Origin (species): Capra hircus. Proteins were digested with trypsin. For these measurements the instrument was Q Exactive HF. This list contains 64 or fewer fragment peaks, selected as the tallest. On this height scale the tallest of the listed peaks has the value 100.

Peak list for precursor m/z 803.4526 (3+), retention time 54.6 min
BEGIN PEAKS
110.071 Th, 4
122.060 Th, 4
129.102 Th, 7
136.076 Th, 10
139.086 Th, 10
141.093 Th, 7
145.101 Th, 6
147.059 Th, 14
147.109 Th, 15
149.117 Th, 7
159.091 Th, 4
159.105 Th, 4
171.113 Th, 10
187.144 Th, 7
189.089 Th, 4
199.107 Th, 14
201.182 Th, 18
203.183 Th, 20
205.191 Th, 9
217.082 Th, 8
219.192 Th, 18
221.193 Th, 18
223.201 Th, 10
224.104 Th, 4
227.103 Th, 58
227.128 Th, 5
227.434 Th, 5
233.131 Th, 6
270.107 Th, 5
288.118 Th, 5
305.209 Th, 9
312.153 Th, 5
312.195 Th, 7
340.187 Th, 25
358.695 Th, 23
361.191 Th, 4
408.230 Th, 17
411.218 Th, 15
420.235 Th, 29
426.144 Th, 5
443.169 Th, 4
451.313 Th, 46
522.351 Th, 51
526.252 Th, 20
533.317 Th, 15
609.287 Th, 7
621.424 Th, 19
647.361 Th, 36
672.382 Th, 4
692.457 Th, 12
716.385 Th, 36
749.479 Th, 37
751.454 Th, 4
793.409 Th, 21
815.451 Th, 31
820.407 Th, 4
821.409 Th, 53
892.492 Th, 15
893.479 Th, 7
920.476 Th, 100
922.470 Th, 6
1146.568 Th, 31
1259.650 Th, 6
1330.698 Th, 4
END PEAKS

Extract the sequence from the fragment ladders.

Precursor (3+) at m/z 803.4526: neutral mass 2407.336 Da.

With water plus a proton (19.018) as the starting point, the y ladder from the C-terminus reads:
y1 451.313: +432.295 = K(+304.21)
y2 522.351: +71.038 = A
y3 621.424: +99.073 = V
y4 692.457: +71.033 = A
y5 749.479: +57.022 = G
The last y ion falls 1658.86 short of MH+, which corresponds to unidentified residues

The b ions, taken from the N-terminus, build up from a proton (1.007):
b1 420.235: +419.228 = D with the terminal +304.21
b2 533.317: +113.082 = L/I
b3 647.361: +114.044 = N
b 821.409: +174.048 = maybe S + S
b 920.476: +99.067 = V
b 1146.568: +226.092 = a gap that may be E + P (this step gives no order)
b 1259.650: +113.082 = L/I
b 1330.698: +71.048 = A

b 1330.698 plus y 749.479 differs from the neutral mass plus two protons by 329.17 = unidentified residues

Result: (itraq8)-DLN(174.048 Da)V(226.092 Da)LA(329.17 Da)GAVAK(itraq8), incomplete where a mass is shown. L = Leu or Ile.

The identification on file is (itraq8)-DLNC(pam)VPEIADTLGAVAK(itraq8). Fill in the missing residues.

174.048: C(pam), 174.046 by calculation
226.092: PE, 226.095 by calculation
329.17: DTL, 329.159 by calculation
Whole peptide: calculated 2407.324 Da, measured 2407.336.

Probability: 90%
Labelled peaks:
171.113 int. LG
199.107 int. PE-28
217.082 int. DT
227.103 int. PE
270.107 int. ADT-18
288.118 int. ADT
305.209 tag ion
340.187 int. PEI
411.218 int. PEIA
420.235 b1
451.313 y1
522.351 y2
533.317 b2
621.424 y3
647.361 b3
692.457 y4
749.479 y5
793.409 a4
821.409 b4
920.476 b5
1146.568 b7
1259.650 b8
1330.698 b9